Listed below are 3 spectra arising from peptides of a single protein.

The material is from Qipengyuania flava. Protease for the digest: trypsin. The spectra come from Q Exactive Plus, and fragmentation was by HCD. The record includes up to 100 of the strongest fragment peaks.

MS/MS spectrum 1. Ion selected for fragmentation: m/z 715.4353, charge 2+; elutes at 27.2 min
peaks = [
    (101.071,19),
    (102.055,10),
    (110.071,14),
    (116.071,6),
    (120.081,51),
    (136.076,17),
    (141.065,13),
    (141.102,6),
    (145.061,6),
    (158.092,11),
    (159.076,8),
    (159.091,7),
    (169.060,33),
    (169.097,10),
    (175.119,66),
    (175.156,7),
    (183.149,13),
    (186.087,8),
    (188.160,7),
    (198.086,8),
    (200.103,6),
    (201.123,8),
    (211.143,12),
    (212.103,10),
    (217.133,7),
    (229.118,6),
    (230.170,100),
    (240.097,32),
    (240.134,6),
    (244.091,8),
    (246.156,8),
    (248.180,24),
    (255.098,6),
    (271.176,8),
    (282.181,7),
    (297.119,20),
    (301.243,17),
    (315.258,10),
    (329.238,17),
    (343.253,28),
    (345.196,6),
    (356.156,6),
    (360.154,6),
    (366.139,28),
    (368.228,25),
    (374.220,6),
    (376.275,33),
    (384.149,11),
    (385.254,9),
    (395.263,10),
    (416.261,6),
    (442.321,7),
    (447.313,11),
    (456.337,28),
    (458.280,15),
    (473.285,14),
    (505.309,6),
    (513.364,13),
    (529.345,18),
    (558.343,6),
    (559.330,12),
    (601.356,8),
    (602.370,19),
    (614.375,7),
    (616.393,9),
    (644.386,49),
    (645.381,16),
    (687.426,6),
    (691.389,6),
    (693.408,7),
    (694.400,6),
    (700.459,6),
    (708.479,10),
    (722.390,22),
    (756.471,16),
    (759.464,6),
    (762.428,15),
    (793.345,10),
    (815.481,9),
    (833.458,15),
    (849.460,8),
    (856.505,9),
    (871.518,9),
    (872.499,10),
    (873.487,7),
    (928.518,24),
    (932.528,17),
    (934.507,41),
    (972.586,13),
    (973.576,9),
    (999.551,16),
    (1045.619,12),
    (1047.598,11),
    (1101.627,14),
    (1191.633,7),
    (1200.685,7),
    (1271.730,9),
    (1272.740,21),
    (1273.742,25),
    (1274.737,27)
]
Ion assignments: [(175.119, "y1"), (385.254, "y3"), (708.479, "y6"), (972.586, "y8"), (1101.627, "y9"), (329.238, "b1"), (458.280, "b2"), (559.330, "b3"), (722.390, "b4"), (932.528, "b6"), (1045.619, "b7"), (158.092, "y1-NH3"), (271.176, "y2-NH3"), (368.228, "y3-NH3"), (301.243, "a1"), (694.400, "a4"), (102.055, "Imm-E"), (136.076, "Imm-Y"), (230.170, "tag ion")]
Best hit: (tmt)-VETYPLLPLR, probability 99%

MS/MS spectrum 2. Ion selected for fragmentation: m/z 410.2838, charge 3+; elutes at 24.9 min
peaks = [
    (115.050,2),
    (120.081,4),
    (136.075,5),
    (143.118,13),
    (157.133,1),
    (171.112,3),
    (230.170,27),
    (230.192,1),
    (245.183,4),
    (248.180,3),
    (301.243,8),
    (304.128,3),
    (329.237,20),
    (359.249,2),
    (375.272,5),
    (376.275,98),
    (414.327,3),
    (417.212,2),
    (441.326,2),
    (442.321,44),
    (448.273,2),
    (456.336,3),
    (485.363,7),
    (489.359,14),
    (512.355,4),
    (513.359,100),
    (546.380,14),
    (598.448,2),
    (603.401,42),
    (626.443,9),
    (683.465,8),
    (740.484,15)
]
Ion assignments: [(376.275, "y1"), (489.359, "y2"), (245.183, "y2^2+"), (546.380, "y3"), (603.401, "y4"), (329.237, "b1"), (442.321, "b2"), (513.359, "b3"), (626.443, "b4"), (683.465, "b5"), (740.484, "b6"), (359.249, "y1-NH3"), (301.243, "a1"), (414.327, "a2"), (485.363, "a3"), (598.448, "a4"), (115.050, "internal GG"), (143.118, "internal IG-CO"), (171.112, "internal IG"), (230.170, "tag ion")]
Best hit: (tmt)-VLAIGGLK(tmt), probability 99%

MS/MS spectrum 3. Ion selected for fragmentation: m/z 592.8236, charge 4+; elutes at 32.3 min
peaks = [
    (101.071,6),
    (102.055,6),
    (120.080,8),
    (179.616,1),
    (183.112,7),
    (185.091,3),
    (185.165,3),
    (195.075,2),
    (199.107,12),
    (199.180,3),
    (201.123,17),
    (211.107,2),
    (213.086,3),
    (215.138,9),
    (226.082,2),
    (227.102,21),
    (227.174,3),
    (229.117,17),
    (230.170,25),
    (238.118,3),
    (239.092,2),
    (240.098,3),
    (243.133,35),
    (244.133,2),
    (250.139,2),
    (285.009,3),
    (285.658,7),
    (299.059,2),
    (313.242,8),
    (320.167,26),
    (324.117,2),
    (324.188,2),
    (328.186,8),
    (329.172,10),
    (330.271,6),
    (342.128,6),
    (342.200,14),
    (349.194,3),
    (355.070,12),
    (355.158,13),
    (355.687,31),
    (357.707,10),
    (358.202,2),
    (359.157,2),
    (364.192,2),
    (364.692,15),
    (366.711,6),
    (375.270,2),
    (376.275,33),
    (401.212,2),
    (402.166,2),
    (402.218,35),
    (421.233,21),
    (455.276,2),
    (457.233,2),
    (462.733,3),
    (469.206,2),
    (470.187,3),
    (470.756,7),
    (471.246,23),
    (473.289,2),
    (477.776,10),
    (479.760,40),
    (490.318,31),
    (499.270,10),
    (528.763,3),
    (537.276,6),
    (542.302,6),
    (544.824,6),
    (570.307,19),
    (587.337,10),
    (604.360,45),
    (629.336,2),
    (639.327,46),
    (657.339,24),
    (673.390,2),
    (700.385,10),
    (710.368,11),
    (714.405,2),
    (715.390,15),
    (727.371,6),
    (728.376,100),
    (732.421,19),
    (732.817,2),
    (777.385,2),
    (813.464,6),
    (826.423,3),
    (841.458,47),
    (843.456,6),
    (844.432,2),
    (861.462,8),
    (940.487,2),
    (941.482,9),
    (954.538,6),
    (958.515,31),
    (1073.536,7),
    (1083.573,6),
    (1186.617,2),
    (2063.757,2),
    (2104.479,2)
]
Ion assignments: [(376.275, "y1"), (490.318, "y2"), (604.360, "y3"), (732.421, "y4"), (366.711, "y4^2+"), (861.462, "y5"), (958.515, "y6"), (479.760, "y6^2+"), (1073.536, "y7"), (537.276, "y7^2+"), (1186.617, "y8"), (402.218, "b2"), (499.270, "b3"), (570.307, "b4"), (657.339, "b5"), (728.376, "b6"), (841.458, "b7"), (954.538, "b8"), (473.289, "y2-NH3"), (587.337, "y3-NH3"), (714.405, "y4-H2O"), (715.390, "y4-NH3"), (358.202, "y4-NH3^2+"), (843.456, "y5-H2O"), (844.432, "y5-NH3"), (941.482, "y6-NH3"), (470.756, "y6-H2O^2+"), (471.246, "y6-NH3^2+"), (528.763, "y7-NH3^2+"), (639.327, "b5-H2O"), (710.368, "b6-H2O"), (700.385, "a6"), (813.464, "a7"), (185.091, "internal DP-CO"), (199.107, "internal PE-CO"), (199.180, "internal LL-CO"), (201.123, "internal EV-CO"), (211.107, "internal EV-H2O"), (213.086, "internal DP"), (215.138, "internal LE-CO"), (227.102, "internal PE"), (227.174, "internal LL"), (229.117, "internal EV"), (243.133, "internal LE"), (324.117, "internal DPE-H2O"), (324.188, "internal LEV-H2O"), (328.186, "internal VLD"), (342.128, "internal DPE"), (342.200, "internal LEV"), (355.158, "internal PEQ"), (469.206, "internal PEQN"), (470.187, "internal DPEQ"), (101.071, "Imm-Q"), (102.055, "Imm-E"), (230.170, "tag ion")]
Best hit: (tmt)-GDPASALLEVLDPEQNNK(tmt), probability 99%

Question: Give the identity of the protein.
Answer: Lon protease (lon, A0A5P6NBC9).

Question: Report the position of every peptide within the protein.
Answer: VETYPLLPLR (2-11), GDPASALLEVLDPEQNNK (428-445), VLAIGGLK (706-713).

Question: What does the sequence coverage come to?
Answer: The peptides cover 36 of the 795 residues, i.e. 5%.